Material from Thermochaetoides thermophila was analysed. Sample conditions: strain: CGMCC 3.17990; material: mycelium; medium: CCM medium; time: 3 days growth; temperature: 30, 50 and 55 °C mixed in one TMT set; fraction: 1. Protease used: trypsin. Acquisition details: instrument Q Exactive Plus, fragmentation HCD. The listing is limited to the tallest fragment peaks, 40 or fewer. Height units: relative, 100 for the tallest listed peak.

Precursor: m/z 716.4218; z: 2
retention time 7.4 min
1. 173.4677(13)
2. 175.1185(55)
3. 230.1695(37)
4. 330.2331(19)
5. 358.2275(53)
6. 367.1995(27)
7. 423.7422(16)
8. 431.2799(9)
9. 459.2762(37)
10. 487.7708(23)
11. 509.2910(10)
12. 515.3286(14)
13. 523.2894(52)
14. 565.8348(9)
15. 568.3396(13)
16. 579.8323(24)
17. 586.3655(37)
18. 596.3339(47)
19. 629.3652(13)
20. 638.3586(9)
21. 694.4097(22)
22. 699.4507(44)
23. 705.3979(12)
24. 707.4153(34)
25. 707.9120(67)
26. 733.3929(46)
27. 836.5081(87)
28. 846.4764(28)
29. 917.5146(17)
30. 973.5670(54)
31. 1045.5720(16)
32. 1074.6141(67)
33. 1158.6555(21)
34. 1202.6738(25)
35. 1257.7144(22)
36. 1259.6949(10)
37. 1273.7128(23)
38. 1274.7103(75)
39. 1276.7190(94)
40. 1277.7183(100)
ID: (tmt)-QTHHIAGAIVR [secure, 99%]
Precursor mass error: -1.3 ppm
Intensity explained: 70%
Species: Chaetomium thermophilum
Residues whose order the peaks leave open: none
Peak labels:
175.12,y1+
515.33,y5+
586.37,y6+
699.45,y7+
836.51,y8+
973.57,y9+
1074.61,y10+
358.23,b1+
459.28,b2+
596.33,b3+
733.39,b4+
846.48,b5+
423.74,b5++
917.51,b6+
487.77,b7++
1045.57,b8+
523.29,b8++
1158.66,b9+
579.83,b9++
1257.71,b10+
629.37,b10++
330.23,a1+
431.28,a2+
568.34,a3+
705.40,a4+
707.42,precursor-H2O++
707.91,precursor-NH3++
230.17,intact tag